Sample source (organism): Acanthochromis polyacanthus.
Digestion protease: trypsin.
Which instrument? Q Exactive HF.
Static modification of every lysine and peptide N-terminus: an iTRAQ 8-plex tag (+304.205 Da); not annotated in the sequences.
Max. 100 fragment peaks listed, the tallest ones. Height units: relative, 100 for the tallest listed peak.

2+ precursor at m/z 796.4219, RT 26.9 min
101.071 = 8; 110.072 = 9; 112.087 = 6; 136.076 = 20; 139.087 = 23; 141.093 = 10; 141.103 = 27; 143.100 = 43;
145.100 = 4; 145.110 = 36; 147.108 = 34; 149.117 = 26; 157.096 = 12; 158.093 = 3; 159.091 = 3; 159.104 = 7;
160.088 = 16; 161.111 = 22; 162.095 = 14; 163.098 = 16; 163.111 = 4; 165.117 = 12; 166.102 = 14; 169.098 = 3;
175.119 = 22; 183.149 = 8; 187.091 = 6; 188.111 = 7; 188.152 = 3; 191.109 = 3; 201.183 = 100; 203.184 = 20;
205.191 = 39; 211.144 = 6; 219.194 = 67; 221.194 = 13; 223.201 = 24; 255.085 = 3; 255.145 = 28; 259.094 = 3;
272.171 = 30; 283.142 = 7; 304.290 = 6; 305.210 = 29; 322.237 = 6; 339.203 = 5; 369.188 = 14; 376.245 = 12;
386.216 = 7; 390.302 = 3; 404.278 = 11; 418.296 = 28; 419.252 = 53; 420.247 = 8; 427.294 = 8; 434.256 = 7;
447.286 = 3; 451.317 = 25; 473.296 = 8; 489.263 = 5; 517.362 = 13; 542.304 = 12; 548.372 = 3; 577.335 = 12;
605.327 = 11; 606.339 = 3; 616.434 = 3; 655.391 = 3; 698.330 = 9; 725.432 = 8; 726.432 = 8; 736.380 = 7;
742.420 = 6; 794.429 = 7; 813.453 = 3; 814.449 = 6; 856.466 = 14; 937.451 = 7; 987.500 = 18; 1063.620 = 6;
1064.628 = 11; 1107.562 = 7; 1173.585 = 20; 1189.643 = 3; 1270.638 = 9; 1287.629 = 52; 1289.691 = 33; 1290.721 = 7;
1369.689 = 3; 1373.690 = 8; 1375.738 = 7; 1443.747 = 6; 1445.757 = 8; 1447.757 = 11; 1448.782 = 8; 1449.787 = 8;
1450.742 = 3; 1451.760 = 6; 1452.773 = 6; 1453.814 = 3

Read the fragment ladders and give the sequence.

Precursor neutral mass is 1590.829 Da (m/z 796.4219, charge state 2+).

y series, reading in from the C-terminus, initial value water plus a proton (19.018):
y1 175.119: +156.101 = R
y2 272.171: +97.052 = P
y3 386.216: +114.045 = N
y ion 542.304: +156.088 = tentatively R, or G + V, order unknown
y ion 655.391: +113.087 = L/I
y ion 742.420: +87.029 = S
y ion 856.466: +114.046 = N
y ion 987.500: +131.034 = M
y ion 1173.585: +186.085 = W
End of the y ladder to MH+: 418.25 = N with the terminal +304.21

The b ladder begins at 1.007 (a proton) and is read from the N-terminus:
b1 419.252: +418.245 = N with the terminal +304.21
b2 605.327: +186.075 = W
b3 736.380: +131.053 = M
b5 937.451: +201.071 = tentatively N + S, order unknown
b7 1107.562: +170.111 = tentatively A + V, or G + L/I, order unknown

From b 1107.562, y 542.304 and the neutral mass: 57.02 = G
From b 1107.562, y 386.216 and the neutral mass: 99.07 = V

The matched sequence, NWMNSLGVNPR, has a theoretical mass of 1590.824 Da. Telling L from I takes more than these masses.

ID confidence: 99%
Fragment assignments: 112.087 [immonium R-NH3] | 158.093 [y1-NH3] | 159.091 [immonium W] | 175.119 [y1] | 255.145 [y2-NH3] | 272.171 [y2] | 305.210 [tag ion] | 369.188 [y3-NH3] | 386.216 [y3] | 419.252 [b1] | 542.304 [y5] | 577.335 [a2] | 605.327 [b2] | 655.391 [y6] | 736.380 [b3] | 742.420 [y7] | 856.466 [y8] | 937.451 [b5] | 987.500 [y9] | 1107.562 [b7] | 1173.585 [y10]